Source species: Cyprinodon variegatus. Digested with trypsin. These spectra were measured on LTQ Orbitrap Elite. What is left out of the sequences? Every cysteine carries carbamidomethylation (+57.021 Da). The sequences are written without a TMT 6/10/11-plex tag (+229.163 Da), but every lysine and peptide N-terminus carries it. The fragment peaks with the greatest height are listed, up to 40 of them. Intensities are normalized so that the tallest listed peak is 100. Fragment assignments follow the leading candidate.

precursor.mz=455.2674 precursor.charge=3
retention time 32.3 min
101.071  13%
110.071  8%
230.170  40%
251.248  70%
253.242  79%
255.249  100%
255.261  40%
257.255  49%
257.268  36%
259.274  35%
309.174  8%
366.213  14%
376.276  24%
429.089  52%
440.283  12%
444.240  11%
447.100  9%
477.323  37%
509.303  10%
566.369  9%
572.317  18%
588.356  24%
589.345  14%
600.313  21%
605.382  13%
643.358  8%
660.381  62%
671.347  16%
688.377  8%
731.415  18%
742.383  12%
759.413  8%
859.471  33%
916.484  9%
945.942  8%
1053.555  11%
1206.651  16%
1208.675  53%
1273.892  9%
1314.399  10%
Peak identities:
376.276 → y1
477.323 → y2
605.382 → y3
309.174 → b3 2+
688.377 → b4
759.413 → b5
444.240 → b6 2+
588.356 → y3-NH3
440.283 → b2-NH3
600.313 → b3-NH3
671.347 → b4-NH3
742.383 → b5-NH3
589.345 → a3
660.381 → a4
731.415 → a5
101.071 → immonium Q
230.170 → intact tag
Proposed peptide: RACAAQTK, probability 99%
Modifications: only the fixed ones | Calculated monoisotopic mass: 1362.7807 Da | Share of listed intensity explained: 33% | Bonds covered: 5 of 7 | Protein: Proteasome 26S subunit, ATPase 3 (A0A3Q2E0N3) | Protein positions: 226-233 | Species: Cyprinodon variegatus | Neutral mass: 1362.780 Da | Peptide ends: one end was not made by the enzyme | Order taken from the database: R1-C3